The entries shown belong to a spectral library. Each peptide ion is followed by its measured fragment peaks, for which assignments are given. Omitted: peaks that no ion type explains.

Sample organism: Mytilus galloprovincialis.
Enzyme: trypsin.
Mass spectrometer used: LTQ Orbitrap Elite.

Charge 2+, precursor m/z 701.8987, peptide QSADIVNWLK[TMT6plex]
101.070 <16> <a1+>
159.091 <16> <imm(W)>
187.072 <9> <internal AD>
188.103 <13> <a2+>
198.087 <25> <b2-H2O+>
199.072 <9> <b2-NH3+>
201.123 <16> <internal DI-CO>
214.119 <11> <internal VN>
216.097 <17> <b2+>
229.119 <9> <internal DI>
230.170 <50> <intact tag>
269.125 <17> <b3-H2O+>
270.109 <13> <b3-NH3+>
274.103 <20> <internal SAD>
287.135 <8> <b3+>
376.275 <100> <y1+>
384.151 <87> <b4-H2O+>
385.135 <50> <b4-NH3+>
402.162 <43> <b4+>
489.360 <95> <y2+>
497.238 <9> <b5-H2O+>
675.439 <81> <y3+>
772.456 <10> <y4-NH3+>
789.481 <98> <y4+>
888.549 <79> <y5+>
1116.660 <12> <y7+>
1187.694 <14> <y8+>
Confidence: 99%